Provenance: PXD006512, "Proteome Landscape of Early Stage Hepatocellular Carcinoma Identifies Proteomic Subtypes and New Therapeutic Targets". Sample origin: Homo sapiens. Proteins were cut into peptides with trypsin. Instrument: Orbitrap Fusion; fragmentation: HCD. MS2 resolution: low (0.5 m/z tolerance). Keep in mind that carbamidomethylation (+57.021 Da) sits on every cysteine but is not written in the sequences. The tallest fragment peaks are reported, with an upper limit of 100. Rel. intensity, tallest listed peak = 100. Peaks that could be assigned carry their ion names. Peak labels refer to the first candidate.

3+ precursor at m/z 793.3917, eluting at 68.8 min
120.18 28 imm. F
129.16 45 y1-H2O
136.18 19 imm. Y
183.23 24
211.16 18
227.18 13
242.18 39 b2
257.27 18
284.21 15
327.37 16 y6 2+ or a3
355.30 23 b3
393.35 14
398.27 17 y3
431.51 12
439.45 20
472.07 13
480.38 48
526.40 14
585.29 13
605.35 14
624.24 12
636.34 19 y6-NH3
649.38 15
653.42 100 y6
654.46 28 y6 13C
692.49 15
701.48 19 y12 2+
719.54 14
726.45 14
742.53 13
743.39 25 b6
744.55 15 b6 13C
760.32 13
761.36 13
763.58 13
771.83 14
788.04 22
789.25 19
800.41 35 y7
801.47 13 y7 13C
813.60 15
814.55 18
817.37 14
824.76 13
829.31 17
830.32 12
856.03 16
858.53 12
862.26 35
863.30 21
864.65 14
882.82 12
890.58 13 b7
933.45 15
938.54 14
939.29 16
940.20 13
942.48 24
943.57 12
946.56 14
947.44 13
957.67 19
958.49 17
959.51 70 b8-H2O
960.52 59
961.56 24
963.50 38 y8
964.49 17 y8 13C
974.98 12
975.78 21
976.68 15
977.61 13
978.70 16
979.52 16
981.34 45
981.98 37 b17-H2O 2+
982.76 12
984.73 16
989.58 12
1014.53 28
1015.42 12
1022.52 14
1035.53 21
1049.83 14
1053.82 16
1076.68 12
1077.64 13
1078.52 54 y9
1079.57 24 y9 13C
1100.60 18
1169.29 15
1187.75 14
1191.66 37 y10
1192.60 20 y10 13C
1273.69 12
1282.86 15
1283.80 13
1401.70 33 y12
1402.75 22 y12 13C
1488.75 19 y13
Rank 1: IQICNNFSPIIDYFPGTHNK
Assignment confidence: almost certain
Chemical formula: C108H160N28O31S; Monoisotopic mass: 2377.1525 Da; Error: +0.3 ppm; Matched intensity: 40%; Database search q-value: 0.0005; From protein: Cytochrome P450 2C9 (CYP2C9, P11712); Protein positions: 213-232; Observed mass: 2377.153 Da; Residues whose order the peaks leave open: I1-Q2, C4-N6, P9-I10, P15-T17, H18-K20